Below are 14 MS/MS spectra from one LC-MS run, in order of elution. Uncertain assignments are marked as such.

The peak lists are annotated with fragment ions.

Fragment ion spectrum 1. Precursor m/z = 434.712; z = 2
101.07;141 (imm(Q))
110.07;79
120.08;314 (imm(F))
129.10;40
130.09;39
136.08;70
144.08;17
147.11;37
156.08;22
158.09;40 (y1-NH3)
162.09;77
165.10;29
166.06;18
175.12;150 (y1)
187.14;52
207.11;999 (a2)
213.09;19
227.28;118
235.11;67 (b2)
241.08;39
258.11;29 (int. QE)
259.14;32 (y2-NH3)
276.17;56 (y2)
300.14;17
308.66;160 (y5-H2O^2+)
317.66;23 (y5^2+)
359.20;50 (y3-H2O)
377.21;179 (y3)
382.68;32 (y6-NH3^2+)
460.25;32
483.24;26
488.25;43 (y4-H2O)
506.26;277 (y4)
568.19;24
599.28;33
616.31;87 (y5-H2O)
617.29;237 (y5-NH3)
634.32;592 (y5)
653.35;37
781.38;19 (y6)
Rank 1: SFQETTR - very high
Cleavage: one end was not made by the enzyme

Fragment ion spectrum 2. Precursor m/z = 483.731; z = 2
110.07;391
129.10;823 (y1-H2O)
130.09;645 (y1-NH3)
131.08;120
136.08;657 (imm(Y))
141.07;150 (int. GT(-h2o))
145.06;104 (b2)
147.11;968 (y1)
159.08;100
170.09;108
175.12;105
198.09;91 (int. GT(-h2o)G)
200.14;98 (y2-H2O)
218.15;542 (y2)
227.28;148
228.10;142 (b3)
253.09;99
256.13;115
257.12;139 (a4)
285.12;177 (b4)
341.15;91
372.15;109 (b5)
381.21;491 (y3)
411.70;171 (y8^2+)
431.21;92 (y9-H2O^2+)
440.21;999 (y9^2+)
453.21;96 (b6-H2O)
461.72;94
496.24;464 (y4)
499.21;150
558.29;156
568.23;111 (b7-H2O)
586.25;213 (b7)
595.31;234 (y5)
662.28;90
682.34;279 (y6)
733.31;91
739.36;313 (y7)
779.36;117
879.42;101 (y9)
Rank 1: SGT(-h2o)GSVDYAK - high

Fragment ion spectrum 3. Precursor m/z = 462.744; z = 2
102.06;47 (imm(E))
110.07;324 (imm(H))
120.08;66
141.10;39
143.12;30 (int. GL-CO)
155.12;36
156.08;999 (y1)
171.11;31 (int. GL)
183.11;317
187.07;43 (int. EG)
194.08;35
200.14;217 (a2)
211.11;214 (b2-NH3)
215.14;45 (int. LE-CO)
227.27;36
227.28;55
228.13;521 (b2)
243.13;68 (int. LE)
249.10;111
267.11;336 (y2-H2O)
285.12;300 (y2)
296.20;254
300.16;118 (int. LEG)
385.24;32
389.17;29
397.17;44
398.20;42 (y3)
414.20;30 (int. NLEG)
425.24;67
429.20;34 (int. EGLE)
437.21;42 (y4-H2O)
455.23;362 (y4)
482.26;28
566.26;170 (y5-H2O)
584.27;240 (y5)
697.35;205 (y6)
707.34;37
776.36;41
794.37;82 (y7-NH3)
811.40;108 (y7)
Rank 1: LNLEGLEH - very high
Cleavage: one end was not made by the enzyme

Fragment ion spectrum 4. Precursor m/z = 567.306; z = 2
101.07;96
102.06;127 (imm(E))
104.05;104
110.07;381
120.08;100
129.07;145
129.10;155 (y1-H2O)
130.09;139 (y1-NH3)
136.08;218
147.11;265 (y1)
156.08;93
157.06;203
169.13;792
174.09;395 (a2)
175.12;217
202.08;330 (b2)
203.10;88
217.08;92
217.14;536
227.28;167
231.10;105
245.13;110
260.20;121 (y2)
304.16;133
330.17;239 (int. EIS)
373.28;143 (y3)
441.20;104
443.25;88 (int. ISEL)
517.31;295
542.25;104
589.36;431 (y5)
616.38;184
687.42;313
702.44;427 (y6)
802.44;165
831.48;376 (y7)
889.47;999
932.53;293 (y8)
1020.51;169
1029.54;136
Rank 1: NSTEISELIK - very high
Cleavage: one end was not made by the enzyme

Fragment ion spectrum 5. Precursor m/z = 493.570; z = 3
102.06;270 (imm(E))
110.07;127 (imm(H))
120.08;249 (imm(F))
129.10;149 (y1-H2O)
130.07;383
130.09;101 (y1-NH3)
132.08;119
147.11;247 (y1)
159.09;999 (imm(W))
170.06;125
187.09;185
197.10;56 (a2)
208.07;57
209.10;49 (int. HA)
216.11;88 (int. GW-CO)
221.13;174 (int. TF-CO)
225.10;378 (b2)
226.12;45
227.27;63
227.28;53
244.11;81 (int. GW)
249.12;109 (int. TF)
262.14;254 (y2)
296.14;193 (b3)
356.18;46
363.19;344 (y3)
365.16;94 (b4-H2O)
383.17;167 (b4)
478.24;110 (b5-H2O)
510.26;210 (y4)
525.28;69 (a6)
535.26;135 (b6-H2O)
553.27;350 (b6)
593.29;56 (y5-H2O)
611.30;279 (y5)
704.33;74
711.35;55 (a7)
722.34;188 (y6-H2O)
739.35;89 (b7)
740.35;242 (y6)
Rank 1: SHASLGWETFTDK - very high
Cleavage: one end was not made by the enzyme

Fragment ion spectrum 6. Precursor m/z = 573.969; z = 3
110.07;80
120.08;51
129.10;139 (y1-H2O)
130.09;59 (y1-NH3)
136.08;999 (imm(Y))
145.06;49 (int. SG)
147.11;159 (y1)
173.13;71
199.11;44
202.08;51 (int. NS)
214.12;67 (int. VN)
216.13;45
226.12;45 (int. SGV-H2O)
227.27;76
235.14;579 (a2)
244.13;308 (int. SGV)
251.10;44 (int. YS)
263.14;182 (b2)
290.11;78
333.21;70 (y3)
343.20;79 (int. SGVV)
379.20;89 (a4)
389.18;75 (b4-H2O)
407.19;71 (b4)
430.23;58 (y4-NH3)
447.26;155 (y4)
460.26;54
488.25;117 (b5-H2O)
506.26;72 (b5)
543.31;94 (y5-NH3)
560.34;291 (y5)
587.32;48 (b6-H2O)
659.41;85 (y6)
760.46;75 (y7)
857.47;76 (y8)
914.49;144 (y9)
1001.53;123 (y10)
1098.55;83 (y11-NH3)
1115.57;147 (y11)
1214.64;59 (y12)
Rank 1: VYSGVVNSGD(-h2o)TVLNSVK - high

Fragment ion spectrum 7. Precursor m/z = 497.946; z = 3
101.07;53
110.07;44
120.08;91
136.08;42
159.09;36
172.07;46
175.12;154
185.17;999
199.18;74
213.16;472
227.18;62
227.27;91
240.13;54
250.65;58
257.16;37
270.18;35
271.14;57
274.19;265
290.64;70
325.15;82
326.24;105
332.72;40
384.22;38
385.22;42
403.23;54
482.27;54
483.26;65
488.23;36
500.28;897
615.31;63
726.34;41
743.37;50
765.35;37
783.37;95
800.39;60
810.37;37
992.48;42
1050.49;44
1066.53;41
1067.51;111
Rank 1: unknown

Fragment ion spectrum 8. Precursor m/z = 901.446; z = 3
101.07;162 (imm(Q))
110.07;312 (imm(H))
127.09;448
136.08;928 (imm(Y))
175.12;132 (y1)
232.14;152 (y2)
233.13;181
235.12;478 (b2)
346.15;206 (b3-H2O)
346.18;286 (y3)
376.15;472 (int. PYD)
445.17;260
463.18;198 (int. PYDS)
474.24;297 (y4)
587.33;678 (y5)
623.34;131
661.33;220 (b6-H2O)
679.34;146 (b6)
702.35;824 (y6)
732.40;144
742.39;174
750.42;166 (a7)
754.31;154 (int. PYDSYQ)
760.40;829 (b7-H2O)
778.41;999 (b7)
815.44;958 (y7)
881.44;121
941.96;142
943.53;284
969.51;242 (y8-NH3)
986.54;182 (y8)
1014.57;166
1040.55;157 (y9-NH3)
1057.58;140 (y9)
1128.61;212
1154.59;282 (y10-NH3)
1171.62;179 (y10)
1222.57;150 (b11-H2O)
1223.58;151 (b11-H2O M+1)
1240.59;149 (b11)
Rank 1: HPEITTVPYDSYQNAK(carb)LDLQNGR - high

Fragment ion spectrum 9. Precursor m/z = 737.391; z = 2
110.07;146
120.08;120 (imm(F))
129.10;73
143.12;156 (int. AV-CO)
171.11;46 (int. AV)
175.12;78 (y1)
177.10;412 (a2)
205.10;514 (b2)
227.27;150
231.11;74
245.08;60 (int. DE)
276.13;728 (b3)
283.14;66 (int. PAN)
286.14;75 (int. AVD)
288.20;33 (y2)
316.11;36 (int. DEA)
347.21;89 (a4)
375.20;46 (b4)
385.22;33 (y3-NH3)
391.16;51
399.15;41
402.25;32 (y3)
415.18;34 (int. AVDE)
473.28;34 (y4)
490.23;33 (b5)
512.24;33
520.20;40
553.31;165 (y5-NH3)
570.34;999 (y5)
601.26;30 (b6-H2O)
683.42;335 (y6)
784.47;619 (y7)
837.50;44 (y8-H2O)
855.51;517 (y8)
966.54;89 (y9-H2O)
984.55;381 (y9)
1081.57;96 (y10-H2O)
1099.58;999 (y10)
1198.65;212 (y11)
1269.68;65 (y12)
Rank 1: GFAVDEATLPANLR - very high
Cleavage: one end was not made by the enzyme

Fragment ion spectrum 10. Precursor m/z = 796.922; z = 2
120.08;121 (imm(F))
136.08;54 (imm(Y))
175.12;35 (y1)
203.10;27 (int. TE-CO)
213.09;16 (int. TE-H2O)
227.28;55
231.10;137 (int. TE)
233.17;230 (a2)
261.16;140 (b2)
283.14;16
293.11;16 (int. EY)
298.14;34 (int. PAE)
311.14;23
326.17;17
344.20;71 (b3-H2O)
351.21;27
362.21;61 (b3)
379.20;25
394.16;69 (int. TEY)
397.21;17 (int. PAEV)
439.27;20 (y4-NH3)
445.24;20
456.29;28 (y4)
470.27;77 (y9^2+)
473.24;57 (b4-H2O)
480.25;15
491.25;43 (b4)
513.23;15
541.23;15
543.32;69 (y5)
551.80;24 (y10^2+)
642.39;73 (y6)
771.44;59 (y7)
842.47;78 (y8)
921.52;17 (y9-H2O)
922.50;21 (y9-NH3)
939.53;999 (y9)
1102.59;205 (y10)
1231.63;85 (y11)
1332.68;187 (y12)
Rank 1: FITEYPAEVSPLAR - very high
Cleavage: one end was not made by the enzyme

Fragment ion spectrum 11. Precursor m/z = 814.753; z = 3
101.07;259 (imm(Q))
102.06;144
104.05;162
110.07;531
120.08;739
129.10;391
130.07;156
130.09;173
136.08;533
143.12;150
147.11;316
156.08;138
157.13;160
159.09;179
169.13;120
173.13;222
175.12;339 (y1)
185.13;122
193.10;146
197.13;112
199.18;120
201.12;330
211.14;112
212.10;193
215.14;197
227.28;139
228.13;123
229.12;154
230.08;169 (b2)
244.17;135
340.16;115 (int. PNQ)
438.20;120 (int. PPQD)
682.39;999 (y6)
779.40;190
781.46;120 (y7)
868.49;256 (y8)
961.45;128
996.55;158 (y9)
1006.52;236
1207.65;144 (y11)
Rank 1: DNPPQDLIDLNPNQSVPT(-h2o)LVDR - very low; alternatively DNPPQDLIDLNPNQSVPTLVD(-h2o)R - very low
These differ only in where the modification sits.

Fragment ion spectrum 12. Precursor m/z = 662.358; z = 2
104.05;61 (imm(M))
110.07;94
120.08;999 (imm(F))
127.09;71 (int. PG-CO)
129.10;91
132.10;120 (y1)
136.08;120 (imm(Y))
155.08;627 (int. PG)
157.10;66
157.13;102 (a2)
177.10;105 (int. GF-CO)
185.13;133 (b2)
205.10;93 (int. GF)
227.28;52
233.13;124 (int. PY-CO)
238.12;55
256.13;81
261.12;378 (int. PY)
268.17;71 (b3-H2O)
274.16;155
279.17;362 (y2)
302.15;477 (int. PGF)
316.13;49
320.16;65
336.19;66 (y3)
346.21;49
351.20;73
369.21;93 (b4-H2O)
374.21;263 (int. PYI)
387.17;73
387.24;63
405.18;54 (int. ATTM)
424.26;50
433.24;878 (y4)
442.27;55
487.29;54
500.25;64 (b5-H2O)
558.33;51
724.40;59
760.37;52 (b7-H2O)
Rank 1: IATTMPYIPGFL - moderate

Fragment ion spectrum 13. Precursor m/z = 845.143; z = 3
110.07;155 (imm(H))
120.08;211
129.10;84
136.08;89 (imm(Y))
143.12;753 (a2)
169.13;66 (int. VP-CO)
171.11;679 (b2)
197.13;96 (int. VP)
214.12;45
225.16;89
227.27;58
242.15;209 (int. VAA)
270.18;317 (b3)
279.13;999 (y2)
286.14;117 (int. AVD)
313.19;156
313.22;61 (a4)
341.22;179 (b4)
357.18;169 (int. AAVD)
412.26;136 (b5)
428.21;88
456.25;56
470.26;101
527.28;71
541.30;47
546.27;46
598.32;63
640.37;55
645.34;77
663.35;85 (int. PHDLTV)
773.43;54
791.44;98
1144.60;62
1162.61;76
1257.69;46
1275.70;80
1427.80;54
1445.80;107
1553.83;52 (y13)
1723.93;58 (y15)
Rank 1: AVVAAVDALGLLEEIKPHDLTVPY - high
Cleavage: one end was not made by the enzyme

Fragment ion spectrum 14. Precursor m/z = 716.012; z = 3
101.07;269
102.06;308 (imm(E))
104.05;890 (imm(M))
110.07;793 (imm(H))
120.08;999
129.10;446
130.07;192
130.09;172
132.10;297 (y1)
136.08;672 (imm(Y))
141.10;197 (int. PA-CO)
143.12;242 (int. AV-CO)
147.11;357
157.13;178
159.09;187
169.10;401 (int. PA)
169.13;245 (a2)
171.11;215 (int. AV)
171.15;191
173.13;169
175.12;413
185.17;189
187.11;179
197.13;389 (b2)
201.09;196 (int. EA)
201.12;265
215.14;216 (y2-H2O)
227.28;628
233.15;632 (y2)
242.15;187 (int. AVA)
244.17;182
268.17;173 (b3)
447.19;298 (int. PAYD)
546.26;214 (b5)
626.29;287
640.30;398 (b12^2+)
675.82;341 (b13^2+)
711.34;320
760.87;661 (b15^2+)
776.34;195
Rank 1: VPAYDPEAVAEHAIGMMMTL - high
Cleavage: one end was not made by the enzyme

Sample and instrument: Peptides were produced with trypsin as the protease. Spectra were acquired by HCD fragmentation.